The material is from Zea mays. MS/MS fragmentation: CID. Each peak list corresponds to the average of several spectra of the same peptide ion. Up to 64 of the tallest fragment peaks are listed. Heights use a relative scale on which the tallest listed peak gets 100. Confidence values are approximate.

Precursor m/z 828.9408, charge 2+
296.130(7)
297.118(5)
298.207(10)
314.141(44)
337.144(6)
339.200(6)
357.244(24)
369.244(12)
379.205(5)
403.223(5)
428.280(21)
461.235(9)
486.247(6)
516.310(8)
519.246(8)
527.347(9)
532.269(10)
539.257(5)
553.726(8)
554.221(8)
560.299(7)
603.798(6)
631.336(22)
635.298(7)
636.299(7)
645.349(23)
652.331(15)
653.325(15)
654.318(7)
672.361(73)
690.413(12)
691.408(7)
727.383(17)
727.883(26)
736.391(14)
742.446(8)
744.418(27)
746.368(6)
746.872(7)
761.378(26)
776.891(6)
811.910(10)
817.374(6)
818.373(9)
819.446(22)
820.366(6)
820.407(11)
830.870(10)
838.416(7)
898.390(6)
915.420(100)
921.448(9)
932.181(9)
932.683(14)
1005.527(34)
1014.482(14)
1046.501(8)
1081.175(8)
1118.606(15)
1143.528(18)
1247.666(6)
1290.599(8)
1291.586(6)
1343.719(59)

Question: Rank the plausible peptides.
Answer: NAQPQLWEYVAPLK (secure, 99%)

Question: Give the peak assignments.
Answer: b3-H2O = 296.130, b3-NH3 = 297.118, b3 = 314.141, internal PQL = 339.200, y3 = 357.244, y4 = 428.280, y5 = 527.347, b6-NH3 = 635.298, b6 = 652.331, internal PQLWE = 654.318, y11²⁺ = 672.361, y6 = 690.413, y6+i = 691.408, y12-H2O²⁺ = 727.383, y12-NH3²⁺ = 727.883, y12²⁺ = 736.391, internal PQLWEY = 817.374, y7 = 819.446, precursor-NH3²⁺ = 820.407, b7 = 838.416, y8 = 1005.527, y9 = 1118.606, y11 = 1343.719

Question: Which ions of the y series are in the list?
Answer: y3, y4, y5, y6, y7, y8, y9, y11 and y12.

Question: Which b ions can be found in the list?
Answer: b3, b6 and b7.

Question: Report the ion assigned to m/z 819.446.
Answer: At m/z 819.446: y7, corresponding to the last 7 residues (EYVAPLK), charge 1+.